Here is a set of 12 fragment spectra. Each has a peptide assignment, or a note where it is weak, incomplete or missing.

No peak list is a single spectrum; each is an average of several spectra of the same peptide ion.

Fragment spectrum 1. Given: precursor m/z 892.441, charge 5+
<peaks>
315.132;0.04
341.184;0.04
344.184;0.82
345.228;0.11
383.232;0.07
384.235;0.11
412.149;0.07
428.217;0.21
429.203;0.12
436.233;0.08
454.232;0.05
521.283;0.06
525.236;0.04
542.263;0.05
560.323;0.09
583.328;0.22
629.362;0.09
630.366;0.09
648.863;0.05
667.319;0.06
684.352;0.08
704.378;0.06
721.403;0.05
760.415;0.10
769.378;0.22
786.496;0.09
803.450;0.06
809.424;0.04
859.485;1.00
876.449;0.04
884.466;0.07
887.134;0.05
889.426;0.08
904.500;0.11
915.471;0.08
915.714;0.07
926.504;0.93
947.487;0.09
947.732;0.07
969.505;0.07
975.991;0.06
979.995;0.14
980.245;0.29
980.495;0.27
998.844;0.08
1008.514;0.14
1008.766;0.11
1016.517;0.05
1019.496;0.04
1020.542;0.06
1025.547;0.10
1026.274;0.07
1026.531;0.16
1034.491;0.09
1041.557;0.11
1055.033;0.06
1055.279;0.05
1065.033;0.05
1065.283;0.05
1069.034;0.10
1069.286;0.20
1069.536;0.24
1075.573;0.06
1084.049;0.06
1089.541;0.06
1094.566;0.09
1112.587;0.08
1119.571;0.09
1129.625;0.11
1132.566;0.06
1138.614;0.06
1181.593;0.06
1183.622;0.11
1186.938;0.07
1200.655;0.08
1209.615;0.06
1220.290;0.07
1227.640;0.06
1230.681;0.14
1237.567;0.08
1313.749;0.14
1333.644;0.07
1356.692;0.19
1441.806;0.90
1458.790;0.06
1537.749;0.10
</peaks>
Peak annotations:
m/z 345.23: y3
m/z 704.38: y6
m/z 803.45: y7
m/z 904.50: y8
m/z 1041.56: y9
m/z 521.28: y9^2
m/z 1112.59: y10
m/z 1183.62: y11
m/z 648.86: y12^2
m/z 969.51: y19^2
m/z 1026.53: y20^2
m/z 1084.05: y21^2
m/z 1119.57: y22^2
m/z 884.47: y26^3
m/z 998.84: y29^3
m/z 1132.57: y33^3
m/z 1186.94: y34^3
m/z 542.26: b6
m/z 1016.52: b30^3
m/z 1333.64: b39^3
m/z 344.18: y6-NH3^2
m/z 1094.57: y10-H2O
m/z 583.33: y11-H2O^2
m/z 412.15: b5-NH3
m/z 525.24: b6-NH3
m/z 315.13: internal AGDA
Possible identities: {"NAGDAIMQVYDGTKPMDVVSKADNSPVTAADIAAHTVIMDGLR": "90%"}
Calculated mass: 4457.1665 Da
Source protein: 3'(2'),5'-bisphosphate nucleotidase CysQ (cysQ, P22255)
Organism: Escherichia coli
Residues the ladder does not order: N1-I6, M7-V9, D11-K14, P15-D17, V18-K21, S25-A30, I38-M39, G41-R43

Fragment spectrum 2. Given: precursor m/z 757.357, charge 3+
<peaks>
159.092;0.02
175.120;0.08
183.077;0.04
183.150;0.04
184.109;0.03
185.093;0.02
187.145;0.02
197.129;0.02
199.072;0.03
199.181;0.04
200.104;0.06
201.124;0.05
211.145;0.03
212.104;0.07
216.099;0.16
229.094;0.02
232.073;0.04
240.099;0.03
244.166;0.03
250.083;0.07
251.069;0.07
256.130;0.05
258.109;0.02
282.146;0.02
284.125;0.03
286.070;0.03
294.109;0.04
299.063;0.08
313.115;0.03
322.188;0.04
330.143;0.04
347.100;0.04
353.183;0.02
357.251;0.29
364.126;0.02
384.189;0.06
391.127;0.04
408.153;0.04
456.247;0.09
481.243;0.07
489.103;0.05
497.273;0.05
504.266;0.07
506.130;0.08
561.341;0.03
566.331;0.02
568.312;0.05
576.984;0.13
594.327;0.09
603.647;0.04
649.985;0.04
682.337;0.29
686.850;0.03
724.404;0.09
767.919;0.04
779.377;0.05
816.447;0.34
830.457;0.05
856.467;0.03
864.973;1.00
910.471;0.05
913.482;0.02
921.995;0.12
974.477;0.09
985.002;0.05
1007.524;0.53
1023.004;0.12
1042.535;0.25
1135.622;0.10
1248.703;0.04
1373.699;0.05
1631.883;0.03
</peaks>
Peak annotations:
m/z 357.25: y3
m/z 561.34: y5
m/z 724.40: y6
m/z 910.47: y8
m/z 1007.52: y9
m/z 504.27: y9^2
m/z 1135.62: y10
m/z 568.31: y10^2
m/z 1248.70: y11
m/z 767.92: y14^2
m/z 1631.88: y15
m/z 816.45: y15^2
m/z 864.97: y16^2
m/z 922.00: y17^2
m/z 856.47: y16-NH3^2
m/z 913.48: y17-NH3^2
m/z 183.15: internal PL-CO
m/z 184.11: internal NP-CO
m/z 185.09: internal PS
m/z 200.10: internal AQ
m/z 211.15: internal PL
m/z 212.10: internal NP
m/z 256.13: internal PSA
m/z 282.15: internal PPS
m/z 284.13: internal PGE
m/z 353.18: internal PPSA
m/z 384.19: internal PSAQ
m/z 481.24: internal PPSAQ
m/z 497.27: internal PSAQI
m/z 594.33: internal PPSAQI
Possible identities: {"MT(+79.97)N(+0.98)NPPSAQIKPGEYGFPLK": "80%", "MT(+79.97)NN(+0.98)PPSAQIKPGEYGFPLK": "20%"}
Source protein: Aldehyde dehydrogenase B (aldB, P37685)
Organism: Escherichia coli

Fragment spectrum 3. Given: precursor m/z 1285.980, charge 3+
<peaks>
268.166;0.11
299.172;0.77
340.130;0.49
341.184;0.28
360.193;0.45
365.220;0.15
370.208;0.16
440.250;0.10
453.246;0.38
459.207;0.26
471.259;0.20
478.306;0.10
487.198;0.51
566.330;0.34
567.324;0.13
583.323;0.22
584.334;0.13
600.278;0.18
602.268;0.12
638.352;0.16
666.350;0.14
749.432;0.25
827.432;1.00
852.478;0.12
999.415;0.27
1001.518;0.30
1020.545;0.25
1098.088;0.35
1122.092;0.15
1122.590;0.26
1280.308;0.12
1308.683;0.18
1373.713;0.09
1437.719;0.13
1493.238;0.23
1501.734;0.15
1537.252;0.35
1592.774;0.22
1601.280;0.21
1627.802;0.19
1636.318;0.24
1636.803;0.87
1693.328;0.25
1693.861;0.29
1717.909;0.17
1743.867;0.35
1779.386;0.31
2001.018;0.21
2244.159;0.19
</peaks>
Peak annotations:
m/z 365.22: y3
m/z 478.31: y4
m/z 749.43: y6
m/z 1020.55: y9
m/z 1717.91: y15
m/z 2001.02: y18
m/z 2244.16: y20
m/z 1122.59: y20^2
m/z 1308.68: y24^2
m/z 1437.72: y26^2
m/z 1501.73: y27^2
m/z 1537.25: y28^2
m/z 1601.28: y29^2
m/z 1636.80: y30^2
m/z 1693.33: y31^2
m/z 1743.87: y32^2
m/z 1779.39: y33^2
m/z 299.17: b3
m/z 370.21: b4
m/z 471.26: b5
m/z 584.33: b6
m/z 1493.24: y27-NH3^2
m/z 1592.77: y29-NH3^2
m/z 1627.80: y30-H2O^2
m/z 453.25: b5-H2O
m/z 566.33: b6-H2O
m/z 567.32: b6-NH3
m/z 638.35: b7-NH3
m/z 1280.31: parent-NH3^3
m/z 341.18: internal N(+0.98)KP
m/z 459.21: internal EESL
Possible identities: {"NALATIAQAQEESLGDN(+0.98)KPADDLLNLEGVDRDLAFK": "70%", "NALATIAQAQEESLGDNKPADDLLN(+0.98)LEGVDRDLAFK": "15%"}
Source protein: Transcription termination/antitermination protein NusA (nusA, P0AFF6)
Organism: Escherichia coli

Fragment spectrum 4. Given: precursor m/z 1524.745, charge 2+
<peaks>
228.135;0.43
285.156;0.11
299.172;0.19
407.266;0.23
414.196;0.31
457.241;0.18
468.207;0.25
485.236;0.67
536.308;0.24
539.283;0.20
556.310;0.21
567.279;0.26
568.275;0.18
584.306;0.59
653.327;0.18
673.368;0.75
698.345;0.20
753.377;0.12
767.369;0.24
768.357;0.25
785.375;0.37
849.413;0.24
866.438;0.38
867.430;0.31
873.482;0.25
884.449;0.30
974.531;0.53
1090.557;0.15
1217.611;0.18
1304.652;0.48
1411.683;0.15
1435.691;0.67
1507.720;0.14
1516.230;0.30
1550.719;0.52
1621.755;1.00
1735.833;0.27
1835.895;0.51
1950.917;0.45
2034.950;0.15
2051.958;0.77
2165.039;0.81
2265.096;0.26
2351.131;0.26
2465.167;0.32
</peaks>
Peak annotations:
m/z 407.27: y3
m/z 536.31: y4
m/z 673.37: y5
m/z 873.48: y7
m/z 974.53: y8
m/z 1217.61: y10
m/z 1304.65: y11
m/z 1435.69: y12
m/z 1550.72: y13
m/z 1621.76: y14
m/z 1835.90: y16
m/z 1950.92: y17
m/z 2051.96: y18
m/z 2165.04: y19
m/z 2351.13: y21
m/z 2465.17: y22
m/z 228.14: b2
m/z 299.17: b3
m/z 414.20: b4
m/z 485.24: b5
m/z 584.31: b6
m/z 698.35: b7
m/z 785.38: b8
m/z 884.45: b9
m/z 2034.95: y18-NH3
m/z 468.21: b5-NH3
m/z 567.28: b6-NH3
m/z 767.37: b8-H2O
m/z 768.36: b8-NH3
m/z 866.44: b9-H2O
m/z 867.43: b9-NH3
m/z 457.24: a5
m/z 556.31: a6
m/z 1516.23: parent-NH3^2
m/z 285.16: internal AVN
m/z 568.28: b6-NH3 M+1
Possible identities: {"NIADAVNSVLTDTIADMSQDTSIHEFIK": "99%"}
Calculated mass: 3047.4757 Da
Source protein: Uncharacterized lipoprotein YajG (yajG, P0ADA5)
Organism: Escherichia coli
Residues the ladder does not order: N1-I2, T13-I14, Q19-D20, S22-I23, F26-K28

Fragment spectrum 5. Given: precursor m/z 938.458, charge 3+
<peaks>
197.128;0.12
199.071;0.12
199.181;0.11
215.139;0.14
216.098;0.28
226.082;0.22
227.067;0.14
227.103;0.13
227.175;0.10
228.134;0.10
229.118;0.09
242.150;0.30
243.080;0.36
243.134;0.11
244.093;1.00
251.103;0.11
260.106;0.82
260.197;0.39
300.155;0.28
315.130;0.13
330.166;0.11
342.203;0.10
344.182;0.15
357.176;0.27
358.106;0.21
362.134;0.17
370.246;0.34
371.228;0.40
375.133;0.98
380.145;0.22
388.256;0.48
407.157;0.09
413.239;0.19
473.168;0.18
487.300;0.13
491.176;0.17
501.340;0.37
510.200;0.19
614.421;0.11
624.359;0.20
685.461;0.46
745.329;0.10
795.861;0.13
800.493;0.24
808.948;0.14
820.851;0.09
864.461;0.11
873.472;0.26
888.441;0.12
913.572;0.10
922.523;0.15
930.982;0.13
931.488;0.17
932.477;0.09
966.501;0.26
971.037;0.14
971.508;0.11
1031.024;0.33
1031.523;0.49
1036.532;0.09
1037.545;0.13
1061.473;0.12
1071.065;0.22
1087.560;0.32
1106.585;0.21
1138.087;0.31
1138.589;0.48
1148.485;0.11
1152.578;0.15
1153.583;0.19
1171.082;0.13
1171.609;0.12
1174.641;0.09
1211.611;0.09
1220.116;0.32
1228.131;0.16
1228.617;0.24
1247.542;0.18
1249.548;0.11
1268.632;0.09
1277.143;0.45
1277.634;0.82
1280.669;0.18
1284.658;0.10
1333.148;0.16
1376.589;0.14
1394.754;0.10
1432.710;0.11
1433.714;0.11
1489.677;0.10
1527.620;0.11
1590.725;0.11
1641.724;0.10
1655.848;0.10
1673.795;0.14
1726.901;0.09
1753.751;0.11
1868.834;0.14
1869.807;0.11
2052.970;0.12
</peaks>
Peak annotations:
m/z 487.30: y4
m/z 624.36: y5
m/z 922.52: y8
m/z 1037.55: y9
m/z 1152.58: y10
m/z 1280.67: y11
m/z 1655.85: y14
m/z 1726.90: y15
m/z 971.04: y17^2
m/z 1071.07: y19^2
m/z 1106.59: y20^2
m/z 1171.08: y21^2
m/z 1228.62: y22^2
m/z 2052.97: y18-NH3
m/z 1220.12: y22-NH3^2
m/z 227.07: b2-H2O
m/z 330.17: a3
m/z 932.48: parent-H2O^3
m/z 1153.58: y10 M+1
Possible identities: {"N(+0.98)ELN(+0.98)EAAETLAN(+0.98)FLKDDANIHAIQR": "90%"}
Calculated mass: 2812.3515 Da
Source protein: Phosphoheptose isomerase (gmhA, P63224)
Organism: Escherichia coli
Residues the ladder does not order: N1-L3, A7-E8, T9-L10, N12-L14, A18-I20, A22-R25

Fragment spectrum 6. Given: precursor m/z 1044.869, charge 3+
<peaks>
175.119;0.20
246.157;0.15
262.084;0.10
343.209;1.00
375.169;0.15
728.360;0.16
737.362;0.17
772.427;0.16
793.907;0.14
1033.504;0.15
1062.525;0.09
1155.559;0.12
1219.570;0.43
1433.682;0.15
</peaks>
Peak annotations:
m/z 175.12: y1
m/z 246.16: y2
m/z 772.43: y7
m/z 1033.50: y9
m/z 1219.57: y11
m/z 1433.68: y13
m/z 262.08: b2
m/z 375.17: b3
m/z 737.36: b13^2
m/z 793.91: b14^2
m/z 1155.56: y11-CH4SO
m/z 728.36: b13-H2O^2
Possible identities: {"M(+15.99)NLTELKNTPVSELITLGENM(+15.99)GLENLAR": "90%"}
Calculated mass: 3131.5843 Da
Source protein: Transcription termination factor Rho (rho, P0AG30)
Organism: Escherichia coli
Residues the ladder does not order: M1-N2, T4-E13, T16-L17, G18-E19, N20-M21, G22-L26

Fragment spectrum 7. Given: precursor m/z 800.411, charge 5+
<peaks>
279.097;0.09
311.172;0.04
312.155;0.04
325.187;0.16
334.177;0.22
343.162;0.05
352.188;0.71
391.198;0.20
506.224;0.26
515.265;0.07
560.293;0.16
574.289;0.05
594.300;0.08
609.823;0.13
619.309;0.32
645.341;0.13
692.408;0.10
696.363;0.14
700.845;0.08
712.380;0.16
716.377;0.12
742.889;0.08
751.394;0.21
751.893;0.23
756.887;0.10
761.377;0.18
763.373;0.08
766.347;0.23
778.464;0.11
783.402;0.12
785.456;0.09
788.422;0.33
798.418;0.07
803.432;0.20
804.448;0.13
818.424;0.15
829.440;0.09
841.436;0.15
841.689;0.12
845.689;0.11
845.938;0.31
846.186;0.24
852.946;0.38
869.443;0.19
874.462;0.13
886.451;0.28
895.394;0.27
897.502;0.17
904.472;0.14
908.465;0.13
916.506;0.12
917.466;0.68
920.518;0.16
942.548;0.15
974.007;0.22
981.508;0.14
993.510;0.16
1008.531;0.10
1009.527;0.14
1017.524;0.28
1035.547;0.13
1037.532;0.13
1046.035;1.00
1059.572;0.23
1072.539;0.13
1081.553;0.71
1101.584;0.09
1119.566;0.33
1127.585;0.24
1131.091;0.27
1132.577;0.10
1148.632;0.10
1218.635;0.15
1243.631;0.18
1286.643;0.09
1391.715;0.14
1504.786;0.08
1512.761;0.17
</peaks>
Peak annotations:
m/z 692.41: y5
m/z 920.52: y7
m/z 1035.55: y8
m/z 1148.63: y9
m/z 1391.72: y11
m/z 696.36: y11^2
m/z 788.42: y13^2
m/z 852.95: y14^2
m/z 917.47: y15^2
m/z 974.01: y16^2
m/z 1017.52: y17^2
m/z 1046.04: y18^2
m/z 1081.55: y19^2
m/z 1131.09: y20^2
m/z 391.20: b3
m/z 506.22: b4
m/z 619.31: b5
m/z 1512.76: b13
m/z 756.89: b13^2
m/z 869.44: b15^2
m/z 908.47: y15-H2O^2
m/z 1072.54: y19-H2O^2
m/z 279.10: internal YD
m/z 325.19: internal PQV
Possible identities: {"NLYDLPPEEAKEIPQVAGSLEEALNELDLDREFLK": "99%"}
Calculated mass: 3997.0208 Da
Source protein: Glutamine synthetase (glnA, P0A9C5)
Organism: Escherichia coli
Residues the ladder does not order: N1-Y3, P6-I13, P14-Q15, A23-L24, N25-E26, L29-D30, R31-K35

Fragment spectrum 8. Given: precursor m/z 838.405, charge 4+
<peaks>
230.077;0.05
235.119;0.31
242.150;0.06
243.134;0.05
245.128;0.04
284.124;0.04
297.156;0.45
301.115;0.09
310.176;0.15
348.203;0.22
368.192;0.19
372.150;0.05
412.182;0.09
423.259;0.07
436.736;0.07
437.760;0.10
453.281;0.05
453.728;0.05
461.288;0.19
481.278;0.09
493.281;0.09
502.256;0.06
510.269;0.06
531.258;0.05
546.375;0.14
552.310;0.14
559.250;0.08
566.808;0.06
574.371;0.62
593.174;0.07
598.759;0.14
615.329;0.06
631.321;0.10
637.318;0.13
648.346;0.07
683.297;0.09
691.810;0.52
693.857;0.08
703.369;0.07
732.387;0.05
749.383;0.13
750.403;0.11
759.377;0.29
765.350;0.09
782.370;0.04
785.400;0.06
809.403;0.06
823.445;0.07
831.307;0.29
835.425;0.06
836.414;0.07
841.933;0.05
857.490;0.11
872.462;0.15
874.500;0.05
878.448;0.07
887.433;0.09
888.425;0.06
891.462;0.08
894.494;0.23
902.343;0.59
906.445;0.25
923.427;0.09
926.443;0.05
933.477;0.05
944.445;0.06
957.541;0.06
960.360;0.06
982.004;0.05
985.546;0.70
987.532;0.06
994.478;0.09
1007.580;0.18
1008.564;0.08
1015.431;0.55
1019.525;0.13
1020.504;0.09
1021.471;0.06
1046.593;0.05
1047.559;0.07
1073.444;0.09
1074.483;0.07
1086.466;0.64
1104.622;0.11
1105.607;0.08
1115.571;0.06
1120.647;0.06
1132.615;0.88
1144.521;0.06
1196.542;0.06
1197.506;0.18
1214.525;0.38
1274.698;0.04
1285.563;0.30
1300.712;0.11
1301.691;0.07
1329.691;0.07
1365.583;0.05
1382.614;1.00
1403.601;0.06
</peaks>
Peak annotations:
m/z 749.38: y6
m/z 836.41: y7
m/z 923.43: y8
m/z 994.48: y9
m/z 230.08: b2
m/z 301.12: b3
m/z 372.15: b4
m/z 765.35: y14-H2O^2
Possible identities: {"NDAAPEDIAAIVIEPVQGEGGFYASSPAFMQR": "60%"}

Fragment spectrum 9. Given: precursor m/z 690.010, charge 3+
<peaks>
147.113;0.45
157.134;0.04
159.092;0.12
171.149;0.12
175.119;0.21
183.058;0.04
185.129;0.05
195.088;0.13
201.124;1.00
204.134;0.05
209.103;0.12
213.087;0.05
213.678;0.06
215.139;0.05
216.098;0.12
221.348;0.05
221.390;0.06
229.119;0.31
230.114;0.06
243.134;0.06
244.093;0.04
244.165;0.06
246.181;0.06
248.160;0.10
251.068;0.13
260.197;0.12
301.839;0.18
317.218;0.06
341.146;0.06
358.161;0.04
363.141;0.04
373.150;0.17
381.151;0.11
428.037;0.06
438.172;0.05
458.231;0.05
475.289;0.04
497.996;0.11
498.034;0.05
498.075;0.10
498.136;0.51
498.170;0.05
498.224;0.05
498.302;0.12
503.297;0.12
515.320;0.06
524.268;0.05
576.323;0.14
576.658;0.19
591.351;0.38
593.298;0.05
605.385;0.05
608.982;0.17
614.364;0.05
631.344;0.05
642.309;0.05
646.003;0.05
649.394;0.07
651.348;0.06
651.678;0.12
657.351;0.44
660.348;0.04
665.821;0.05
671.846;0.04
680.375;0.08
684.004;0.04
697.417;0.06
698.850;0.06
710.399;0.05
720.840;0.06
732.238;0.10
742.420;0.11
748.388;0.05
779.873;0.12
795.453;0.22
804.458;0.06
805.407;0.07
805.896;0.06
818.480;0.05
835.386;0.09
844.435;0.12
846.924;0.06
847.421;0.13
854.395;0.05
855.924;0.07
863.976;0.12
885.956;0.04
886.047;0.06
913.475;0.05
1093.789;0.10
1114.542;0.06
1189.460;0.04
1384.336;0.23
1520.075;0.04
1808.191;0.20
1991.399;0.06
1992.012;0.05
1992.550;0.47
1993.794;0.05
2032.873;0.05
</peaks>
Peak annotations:
m/z 147.11: y1
m/z 260.20: y2
m/z 475.29: y4
m/z 818.48: y7
m/z 844.44: y15^2
m/z 608.98: y16^3
m/z 244.09: b2
m/z 381.15: b3
m/z 438.17: b4
m/z 458.23: b8^2
m/z 854.40: b15^2
m/z 710.40: y13-H3PO4^2
m/z 795.45: y15-H3PO4^2
m/z 863.98: y16-H3PO4^2
m/z 363.14: b3-H2O
m/z 642.31: b12-H3PO4^2
m/z 698.85: b13-H3PO4^2
m/z 748.39: b14-H3PO4^2
m/z 805.41: b15-H3PO4^2
m/z 855.92: b16-H3PO4^2
m/z 216.10: a2
m/z 657.35: parent-H3PO4^3
m/z 684.00: parent-H2O^3
m/z 805.90: b15-H3PO4^2 M+1
Possible identities: {"NEHGLHARPGT(+79.97)MLVNTIK": "99%"}
Calculated mass: 2067.0085 Da
Source protein: Multiphosphoryl transfer protein (fruB, P69811)
Organism: Escherichia coli
Residues the ladder does not order: N1-E2, L5-R8, P9-T11, M12-V14

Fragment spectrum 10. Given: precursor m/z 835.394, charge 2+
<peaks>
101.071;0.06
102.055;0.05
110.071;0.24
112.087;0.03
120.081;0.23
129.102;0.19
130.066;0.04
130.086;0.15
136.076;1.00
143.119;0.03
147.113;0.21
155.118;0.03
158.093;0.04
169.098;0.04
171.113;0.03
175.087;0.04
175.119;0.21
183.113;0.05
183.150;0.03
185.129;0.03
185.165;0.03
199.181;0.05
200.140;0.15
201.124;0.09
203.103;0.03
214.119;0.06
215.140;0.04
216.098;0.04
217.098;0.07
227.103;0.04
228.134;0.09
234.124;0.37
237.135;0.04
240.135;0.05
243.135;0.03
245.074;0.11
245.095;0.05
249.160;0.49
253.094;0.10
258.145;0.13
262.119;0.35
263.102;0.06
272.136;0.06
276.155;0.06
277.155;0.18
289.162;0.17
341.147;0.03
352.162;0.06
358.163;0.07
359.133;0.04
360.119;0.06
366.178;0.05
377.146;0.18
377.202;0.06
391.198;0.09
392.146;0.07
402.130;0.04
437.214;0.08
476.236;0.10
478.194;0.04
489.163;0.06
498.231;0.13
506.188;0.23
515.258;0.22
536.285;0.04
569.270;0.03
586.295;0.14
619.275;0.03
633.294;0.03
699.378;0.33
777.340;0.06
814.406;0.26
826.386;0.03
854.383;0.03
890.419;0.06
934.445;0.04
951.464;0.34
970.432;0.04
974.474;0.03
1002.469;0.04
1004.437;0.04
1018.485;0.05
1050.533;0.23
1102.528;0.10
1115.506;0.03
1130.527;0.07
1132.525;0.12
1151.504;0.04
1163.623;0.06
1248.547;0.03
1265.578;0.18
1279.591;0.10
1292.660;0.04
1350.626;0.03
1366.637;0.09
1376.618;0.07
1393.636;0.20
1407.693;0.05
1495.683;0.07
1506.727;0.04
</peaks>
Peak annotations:
m/z 175.12: y1
m/z 289.16: y2
m/z 515.26: y4
m/z 586.30: y5
m/z 699.38: y6
m/z 814.41: y7
m/z 951.46: y8
m/z 476.24: y8^2
m/z 1050.53: y9
m/z 1163.62: y10
m/z 1292.66: y11
m/z 1407.69: y12
m/z 263.10: b2
m/z 1495.68: b13
m/z 158.09: y1-NH3
m/z 272.14: y2-NH3
m/z 498.23: y4-NH3
m/z 569.27: y5-NH3
m/z 934.45: y8-NH3
m/z 245.10: b2-H2O
m/z 360.12: b3-H2O
m/z 489.16: b4-H2O
m/z 826.39: parent-H2O^2
m/z 341.15: internal PEN
m/z 352.16: internal VHD
m/z 358.16: internal DEI
m/z 366.18: internal HDL
m/z 392.15: internal FDE
m/z 437.21: internal HDLA
m/z 102.06: imm E
m/z 110.07: imm H
m/z 112.09: imm R-NH3
m/z 120.08: imm F
Possible identities: {"N(+0.98)FDEIVHDLAPENR": "99%"}
Calculated mass: 1668.7744 Da
Source protein: Malate synthase G (glcB, P37330)
Organism: Escherichia coli
Residues the ladder does not order: N1-F2, P11-E12

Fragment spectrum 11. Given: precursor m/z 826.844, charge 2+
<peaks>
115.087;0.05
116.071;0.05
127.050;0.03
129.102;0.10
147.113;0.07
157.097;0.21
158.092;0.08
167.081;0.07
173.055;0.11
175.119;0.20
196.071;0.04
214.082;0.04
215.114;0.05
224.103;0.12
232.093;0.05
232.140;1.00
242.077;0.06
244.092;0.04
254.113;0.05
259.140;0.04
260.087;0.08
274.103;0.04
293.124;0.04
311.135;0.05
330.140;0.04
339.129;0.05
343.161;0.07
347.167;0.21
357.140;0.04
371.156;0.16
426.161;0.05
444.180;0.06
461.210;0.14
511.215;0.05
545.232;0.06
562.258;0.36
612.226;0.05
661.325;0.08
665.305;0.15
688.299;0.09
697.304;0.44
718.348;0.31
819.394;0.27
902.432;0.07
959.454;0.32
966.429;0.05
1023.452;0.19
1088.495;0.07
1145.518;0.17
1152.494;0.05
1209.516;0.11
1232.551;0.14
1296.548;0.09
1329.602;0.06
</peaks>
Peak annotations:
m/z 175.12: y1
m/z 232.14: y2
m/z 347.17: y3
m/z 461.21: y4
m/z 562.26: y5
m/z 661.33: y6
m/z 718.35: y7
m/z 819.39: y8
m/z 966.43: y9
m/z 1023.45: y10
m/z 1152.49: y11
m/z 1209.52: y12
m/z 1296.55: y13
m/z 697.30: y14^2
m/z 173.06: b2
m/z 260.09: b3
m/z 357.14: b4
m/z 158.09: y1-NH3
m/z 215.11: y2-NH3
m/z 330.14: y3-NH3
m/z 545.23: y5-NH3
m/z 902.43: y9-CH4SO
m/z 959.45: y10-CH4SO
m/z 1088.50: y11-CH4SO
m/z 1145.52: y12-CH4SO
m/z 1232.55: y13-CH4SO
m/z 1329.60: y14-CH4SO
m/z 665.31: y14-CH4SO^2
m/z 688.30: y14-H2O^2
m/z 242.08: b3-H2O
m/z 339.13: b4-H2O
m/z 426.16: b5-H2O
m/z 612.23: b7-H2O
m/z 232.09: a3
m/z 129.10: internal GV-CO
m/z 157.10: internal GV
m/z 244.09: internal GEG
m/z 274.10: internal SGE
m/z 371.16: internal PSGE
Possible identities: {"N(+0.98)GSPSGEGM(+15.99)TGVTNN(+0.98)GR": "99%"}
Calculated mass: 1651.6744 Da
Residues the ladder does not order: N1-G2

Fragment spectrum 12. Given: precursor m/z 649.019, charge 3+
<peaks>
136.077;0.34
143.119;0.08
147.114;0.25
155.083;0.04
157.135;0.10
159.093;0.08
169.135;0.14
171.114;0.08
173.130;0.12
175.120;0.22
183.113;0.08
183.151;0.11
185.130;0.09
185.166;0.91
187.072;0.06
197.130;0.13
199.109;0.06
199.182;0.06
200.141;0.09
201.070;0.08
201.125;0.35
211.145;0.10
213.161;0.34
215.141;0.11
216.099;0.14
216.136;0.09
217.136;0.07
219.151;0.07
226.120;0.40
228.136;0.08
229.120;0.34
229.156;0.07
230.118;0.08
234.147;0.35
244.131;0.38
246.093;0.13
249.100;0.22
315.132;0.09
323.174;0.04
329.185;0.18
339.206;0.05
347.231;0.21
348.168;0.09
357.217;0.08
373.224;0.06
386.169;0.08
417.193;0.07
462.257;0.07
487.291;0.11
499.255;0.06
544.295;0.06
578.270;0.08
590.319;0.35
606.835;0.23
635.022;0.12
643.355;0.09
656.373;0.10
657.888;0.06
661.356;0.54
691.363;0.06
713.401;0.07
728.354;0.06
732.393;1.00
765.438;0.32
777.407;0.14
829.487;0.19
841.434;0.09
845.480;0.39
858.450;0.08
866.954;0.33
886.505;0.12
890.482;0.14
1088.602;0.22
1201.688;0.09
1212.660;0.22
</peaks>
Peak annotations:
m/z 147.11: y1
m/z 234.15: y2
m/z 347.23: y3
m/z 462.26: y4
m/z 590.32: y6
m/z 661.36: y7
m/z 732.39: y8
m/z 845.48: y9
m/z 487.29: y10^2
m/z 1088.60: y11
m/z 1201.69: y12
m/z 657.89: y13^2
m/z 765.44: y15^2
m/z 829.49: y16^2
m/z 886.51: y17^2
m/z 216.14: y2-H2O
m/z 713.40: y14-NH3^2
m/z 315.13: internal AGAD
m/z 329.19: internal SQL
m/z 357.22: internal IDK
Possible identities: {"(+42.01)-MNKSQLIDKIAAGADISK": "80%", "MNK(+42.01)SQLIDKIAAGADISK": "15%"}
Source protein: DNA-binding protein HU-beta (hupB, P0ACF4)
Organism: Escherichia coli

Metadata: The sample under study is from Escherichia coli. Fragmentation was carried out by HCD.